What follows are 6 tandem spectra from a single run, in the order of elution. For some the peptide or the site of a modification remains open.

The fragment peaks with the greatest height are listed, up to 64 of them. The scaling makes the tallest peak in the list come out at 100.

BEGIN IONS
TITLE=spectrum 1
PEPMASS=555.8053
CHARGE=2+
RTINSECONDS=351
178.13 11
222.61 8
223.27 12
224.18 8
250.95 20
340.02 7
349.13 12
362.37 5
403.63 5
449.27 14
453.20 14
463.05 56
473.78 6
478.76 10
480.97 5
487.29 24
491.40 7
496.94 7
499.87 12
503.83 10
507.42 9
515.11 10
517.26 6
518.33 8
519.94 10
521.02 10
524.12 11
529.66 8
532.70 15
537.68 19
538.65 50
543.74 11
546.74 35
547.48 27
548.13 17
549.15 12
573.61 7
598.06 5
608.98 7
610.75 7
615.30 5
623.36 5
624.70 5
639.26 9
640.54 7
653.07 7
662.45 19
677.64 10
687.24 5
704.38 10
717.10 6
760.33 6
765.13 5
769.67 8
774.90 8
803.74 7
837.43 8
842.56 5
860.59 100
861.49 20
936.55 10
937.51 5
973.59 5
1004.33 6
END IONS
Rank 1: HIGVGEGTGKR
Probability correct: 90%
Organism: Eubacterium maltosivorans
Measured neutral mass: 1109.596 Da
Annotation: y9 = 860.59; prec-H2O^2 = 546.74; y10^2 = 487.29; y9 iso1 = 861.49; b2 or y5-H2O^2 = 250.95; a2 = 223.27; b10 = 936.55; y7 = 704.38; y5 = 518.33; y10 = 973.59; b10 iso1 = 937.51; y7-NH3 = 687.24; y9-H2O = 842.56

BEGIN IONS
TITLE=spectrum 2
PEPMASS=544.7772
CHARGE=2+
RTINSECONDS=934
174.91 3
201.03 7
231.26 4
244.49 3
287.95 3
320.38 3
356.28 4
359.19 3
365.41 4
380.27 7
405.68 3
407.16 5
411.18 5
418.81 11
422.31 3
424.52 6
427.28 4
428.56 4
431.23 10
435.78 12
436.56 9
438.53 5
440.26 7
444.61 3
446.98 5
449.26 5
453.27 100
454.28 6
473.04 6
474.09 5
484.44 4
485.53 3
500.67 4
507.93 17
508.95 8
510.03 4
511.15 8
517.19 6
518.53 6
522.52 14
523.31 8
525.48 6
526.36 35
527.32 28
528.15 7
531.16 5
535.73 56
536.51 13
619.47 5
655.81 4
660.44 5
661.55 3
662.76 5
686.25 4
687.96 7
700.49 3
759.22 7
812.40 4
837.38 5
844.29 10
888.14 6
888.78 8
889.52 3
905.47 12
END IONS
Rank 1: none found
Measured neutral mass: 1087.540 Da

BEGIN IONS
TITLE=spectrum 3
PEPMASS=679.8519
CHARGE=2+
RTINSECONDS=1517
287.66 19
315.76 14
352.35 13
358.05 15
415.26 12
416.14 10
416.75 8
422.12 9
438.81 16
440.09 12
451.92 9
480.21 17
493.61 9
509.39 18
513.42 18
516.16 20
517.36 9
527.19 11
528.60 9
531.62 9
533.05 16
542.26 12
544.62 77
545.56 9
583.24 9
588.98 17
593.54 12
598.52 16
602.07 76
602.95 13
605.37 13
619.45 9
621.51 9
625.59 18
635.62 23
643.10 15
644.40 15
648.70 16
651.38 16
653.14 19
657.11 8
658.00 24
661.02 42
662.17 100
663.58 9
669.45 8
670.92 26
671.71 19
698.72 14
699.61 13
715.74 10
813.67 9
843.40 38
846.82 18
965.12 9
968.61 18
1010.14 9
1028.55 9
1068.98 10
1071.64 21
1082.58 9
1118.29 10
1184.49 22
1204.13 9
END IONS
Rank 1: GVDEDEAVKQIR
Probability correct: 98%
Organism: Eubacterium maltosivorans
Measured neutral mass: 1357.689 Da
Annotation: y9^2 or y4 = 544.62; y10^2 = 602.07; y7 = 843.40; prec-H2O^2 = 670.92; b11 = 1184.49; b10 = 1071.64; b5 = 516.16; y11^2 = 651.38

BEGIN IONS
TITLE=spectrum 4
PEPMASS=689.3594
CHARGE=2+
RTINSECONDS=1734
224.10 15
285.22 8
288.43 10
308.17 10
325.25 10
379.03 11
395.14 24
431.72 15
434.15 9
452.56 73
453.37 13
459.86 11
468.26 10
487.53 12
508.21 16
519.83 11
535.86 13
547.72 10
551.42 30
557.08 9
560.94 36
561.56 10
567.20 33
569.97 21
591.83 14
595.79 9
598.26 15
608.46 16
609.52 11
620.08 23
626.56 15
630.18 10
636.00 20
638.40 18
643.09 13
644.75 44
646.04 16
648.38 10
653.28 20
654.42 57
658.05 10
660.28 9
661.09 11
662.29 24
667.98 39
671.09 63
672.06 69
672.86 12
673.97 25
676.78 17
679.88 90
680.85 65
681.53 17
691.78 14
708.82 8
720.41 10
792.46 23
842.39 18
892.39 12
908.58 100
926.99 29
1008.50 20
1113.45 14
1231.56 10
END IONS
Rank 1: AGEIVNVKDGYGR
Probability correct: 25%
Measured neutral mass: 1376.704 Da
Annotation: y8 = 908.58; prec-H2O^2 = 679.88; y4 = 452.56; y10^2 = 560.94; y5 = 567.20; y3 = 395.14; y4 iso1 = 453.37

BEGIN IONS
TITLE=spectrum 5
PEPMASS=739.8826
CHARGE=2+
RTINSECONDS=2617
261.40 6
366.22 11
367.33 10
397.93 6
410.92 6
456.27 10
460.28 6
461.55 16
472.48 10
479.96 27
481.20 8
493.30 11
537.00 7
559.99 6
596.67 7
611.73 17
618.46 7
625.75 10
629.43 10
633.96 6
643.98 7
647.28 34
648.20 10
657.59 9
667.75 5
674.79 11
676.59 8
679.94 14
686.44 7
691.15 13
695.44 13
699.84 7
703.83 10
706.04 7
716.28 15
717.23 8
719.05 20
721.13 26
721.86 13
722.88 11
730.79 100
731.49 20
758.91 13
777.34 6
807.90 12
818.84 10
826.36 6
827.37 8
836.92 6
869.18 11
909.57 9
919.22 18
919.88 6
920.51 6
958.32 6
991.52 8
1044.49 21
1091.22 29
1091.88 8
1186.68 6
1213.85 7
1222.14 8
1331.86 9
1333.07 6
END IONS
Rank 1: NAAMTATSIDDKLK
Probability correct: 90%
Organism: Eubacterium maltosivorans
Measured neutral mass: 1477.751 Da
Annotation: prec-H2O^2 = 730.79; y12^2 = 647.28; b11 or y10 = 1091.22; y8 = 919.22; y11^2 = 611.73; b7-NH3 = 643.98; b10-H2O = 958.32; b6 = 559.99; y8^2 = 460.28

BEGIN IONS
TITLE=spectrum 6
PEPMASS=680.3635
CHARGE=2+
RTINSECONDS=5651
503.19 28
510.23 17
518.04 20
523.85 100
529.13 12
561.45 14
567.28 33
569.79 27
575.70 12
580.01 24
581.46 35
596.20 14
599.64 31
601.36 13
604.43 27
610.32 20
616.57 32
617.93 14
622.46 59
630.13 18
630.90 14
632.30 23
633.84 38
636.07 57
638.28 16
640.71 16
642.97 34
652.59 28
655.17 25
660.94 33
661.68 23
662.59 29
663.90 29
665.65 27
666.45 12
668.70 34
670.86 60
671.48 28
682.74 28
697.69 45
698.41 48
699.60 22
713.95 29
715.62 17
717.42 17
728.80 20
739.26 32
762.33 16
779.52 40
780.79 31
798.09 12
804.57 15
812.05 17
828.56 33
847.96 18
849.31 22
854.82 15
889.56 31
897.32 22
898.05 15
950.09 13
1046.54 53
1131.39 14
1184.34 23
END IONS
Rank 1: no reliable match
Measured neutral mass: 1358.712 Da

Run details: The sample originates from Eubacterium maltosivorans. Experimental condition: material: cells; time: late exponential phase. Proteins were subjected to digestion with trypsin. Peptides were fragmented with CID and the spectra were recorded on LTQ Orbitrap. The fragment scans are low resolution (about ±0.5 m/z).